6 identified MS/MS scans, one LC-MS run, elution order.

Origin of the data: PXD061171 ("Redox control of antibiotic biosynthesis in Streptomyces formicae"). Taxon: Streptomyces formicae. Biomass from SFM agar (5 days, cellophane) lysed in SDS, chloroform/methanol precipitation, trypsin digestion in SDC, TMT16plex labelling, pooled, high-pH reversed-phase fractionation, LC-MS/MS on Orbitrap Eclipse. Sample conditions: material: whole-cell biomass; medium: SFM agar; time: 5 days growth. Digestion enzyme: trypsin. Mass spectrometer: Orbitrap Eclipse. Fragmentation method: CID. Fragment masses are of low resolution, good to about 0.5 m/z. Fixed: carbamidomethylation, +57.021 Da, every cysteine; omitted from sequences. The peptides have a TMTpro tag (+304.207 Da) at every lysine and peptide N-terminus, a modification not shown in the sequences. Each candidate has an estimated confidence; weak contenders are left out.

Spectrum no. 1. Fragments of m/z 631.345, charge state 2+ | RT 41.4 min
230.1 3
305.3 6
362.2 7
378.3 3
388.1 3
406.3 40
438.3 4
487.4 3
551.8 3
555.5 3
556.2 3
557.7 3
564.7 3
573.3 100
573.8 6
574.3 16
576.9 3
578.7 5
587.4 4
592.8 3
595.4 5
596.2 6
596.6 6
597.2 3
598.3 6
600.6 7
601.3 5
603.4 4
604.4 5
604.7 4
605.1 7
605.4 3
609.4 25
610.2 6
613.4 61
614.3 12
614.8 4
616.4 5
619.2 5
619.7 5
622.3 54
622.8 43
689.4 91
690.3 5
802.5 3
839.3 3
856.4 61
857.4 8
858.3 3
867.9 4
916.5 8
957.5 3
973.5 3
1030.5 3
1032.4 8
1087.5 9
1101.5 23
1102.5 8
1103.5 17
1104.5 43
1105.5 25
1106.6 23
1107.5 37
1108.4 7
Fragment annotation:
y5 573.3
y8 856.4
b1 406.3
b3 574.3
b4 689.4
b5 802.5
b6 916.5
b7 973.5
b8 1087.5
a1 378.3
prec-18^2 622.3
b4 M+1 690.3
y8 M+1 857.4
Top candidate: TPADLNGNR 0.99

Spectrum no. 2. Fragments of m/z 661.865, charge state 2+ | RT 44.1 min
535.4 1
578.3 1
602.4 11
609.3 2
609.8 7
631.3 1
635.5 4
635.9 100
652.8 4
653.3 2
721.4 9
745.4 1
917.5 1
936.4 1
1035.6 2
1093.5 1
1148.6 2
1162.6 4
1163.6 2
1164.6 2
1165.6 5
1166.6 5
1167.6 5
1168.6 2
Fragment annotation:
y6 602.4
b4 721.4
b8 1035.6
b9 1148.6
prec-18^2 652.8
Top candidate: TEADGSAVIR 0.90

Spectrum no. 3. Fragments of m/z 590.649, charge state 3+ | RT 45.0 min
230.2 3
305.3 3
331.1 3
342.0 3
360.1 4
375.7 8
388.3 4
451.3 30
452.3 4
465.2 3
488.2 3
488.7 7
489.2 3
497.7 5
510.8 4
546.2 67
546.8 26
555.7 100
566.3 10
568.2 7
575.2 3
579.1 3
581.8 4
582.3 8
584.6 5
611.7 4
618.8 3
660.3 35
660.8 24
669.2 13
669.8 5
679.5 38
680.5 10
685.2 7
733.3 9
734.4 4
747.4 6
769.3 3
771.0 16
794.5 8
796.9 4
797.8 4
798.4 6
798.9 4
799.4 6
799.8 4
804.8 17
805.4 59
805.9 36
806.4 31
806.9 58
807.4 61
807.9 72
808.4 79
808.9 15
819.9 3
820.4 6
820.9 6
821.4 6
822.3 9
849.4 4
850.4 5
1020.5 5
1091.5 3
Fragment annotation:
y1 451.3
y2 566.3
y3 679.5
y4 794.5
y6 1020.5
y6^2 510.8
b1 465.2
b3^2 375.7
b6 1091.5
b6^2 546.2
b8^2 660.3
b3-17 733.3
y1 M+1 452.3
y3 M+1 680.5
b3-17 M+1 734.4
Top candidate: CERPEDLDK 0.99

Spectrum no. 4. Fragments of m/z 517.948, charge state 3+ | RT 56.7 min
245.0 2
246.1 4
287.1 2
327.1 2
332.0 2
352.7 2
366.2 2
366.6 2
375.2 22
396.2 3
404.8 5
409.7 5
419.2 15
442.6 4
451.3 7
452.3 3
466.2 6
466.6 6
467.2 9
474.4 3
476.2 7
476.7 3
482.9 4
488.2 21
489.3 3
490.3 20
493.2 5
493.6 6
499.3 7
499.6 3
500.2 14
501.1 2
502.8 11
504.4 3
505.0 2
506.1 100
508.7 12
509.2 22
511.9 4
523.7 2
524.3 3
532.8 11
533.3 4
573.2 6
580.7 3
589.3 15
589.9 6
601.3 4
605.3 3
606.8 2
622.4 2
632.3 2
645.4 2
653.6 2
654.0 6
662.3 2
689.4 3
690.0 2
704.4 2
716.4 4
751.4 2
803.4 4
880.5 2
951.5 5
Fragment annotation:
y2 246.1
y3 375.2
y4 488.2
y5 601.3
y6 716.4
y7 803.4
b3 605.3
b4 662.3
b6^2 419.2
b7 951.5
b8^2 532.8
b9^2 589.3
b7-18^2 467.2
y4 M+1 489.3
Top candidate: SVNGSSDILEAR 0.90

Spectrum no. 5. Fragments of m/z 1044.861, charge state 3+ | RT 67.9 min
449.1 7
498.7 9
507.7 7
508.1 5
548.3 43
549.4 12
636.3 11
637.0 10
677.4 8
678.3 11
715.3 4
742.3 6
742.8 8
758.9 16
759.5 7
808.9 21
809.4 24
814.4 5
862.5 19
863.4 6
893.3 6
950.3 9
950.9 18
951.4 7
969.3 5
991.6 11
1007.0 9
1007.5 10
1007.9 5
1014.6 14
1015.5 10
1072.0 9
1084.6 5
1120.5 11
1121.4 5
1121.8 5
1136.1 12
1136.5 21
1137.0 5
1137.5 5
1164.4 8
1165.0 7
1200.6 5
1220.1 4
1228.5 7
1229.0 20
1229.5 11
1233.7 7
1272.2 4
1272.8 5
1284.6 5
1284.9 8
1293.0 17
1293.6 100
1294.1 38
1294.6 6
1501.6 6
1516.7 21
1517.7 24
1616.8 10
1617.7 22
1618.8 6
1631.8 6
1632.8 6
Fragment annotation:
y2 548.3
y3 677.4
y5 862.5
y6 991.6
y7 1120.5
y8 1233.7
y11 1516.7
y11^2 758.9
y12 1631.8
b4 715.3
b5 814.4
b7 1014.6
b7^2 507.7
b8 1200.6
b9^2 636.3
b11 1501.6
b12 1616.8
b12^2 809.4
b15^2 950.9
b16^2 1007.5
b17^2 1072.0
b18^2 1136.5
b19^2 1164.4
b20^2 1229.0
b21^2 1293.6
b11-18^2 742.3
y2 M+1 549.4
y5 M+1 863.4
b7 M+1 1015.5
y7 M+1 1121.4
y11 M+1 1517.7
y12 M+1 1632.8
Top candidate: ESGHVTVWATEDPADLEEGQEPK 0.99

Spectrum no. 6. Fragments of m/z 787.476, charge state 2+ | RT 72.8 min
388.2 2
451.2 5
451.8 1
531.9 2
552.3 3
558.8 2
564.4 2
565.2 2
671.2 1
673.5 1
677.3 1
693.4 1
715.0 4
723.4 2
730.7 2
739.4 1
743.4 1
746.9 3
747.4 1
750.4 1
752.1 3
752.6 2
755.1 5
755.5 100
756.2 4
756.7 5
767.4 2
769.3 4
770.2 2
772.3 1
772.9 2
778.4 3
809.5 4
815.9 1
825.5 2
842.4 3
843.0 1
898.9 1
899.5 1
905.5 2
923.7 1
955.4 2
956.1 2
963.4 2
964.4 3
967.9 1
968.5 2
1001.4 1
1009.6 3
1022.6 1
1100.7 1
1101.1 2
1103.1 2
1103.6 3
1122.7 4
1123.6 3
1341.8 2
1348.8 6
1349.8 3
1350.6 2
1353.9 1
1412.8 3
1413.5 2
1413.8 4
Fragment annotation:
y1 451.2
y2 552.3
y5 809.5
y7 1009.6
y8 1122.7
b8 1123.6
prec-18^2 778.4
Top candidate: M(+15.99)ISLSGLTK 0.90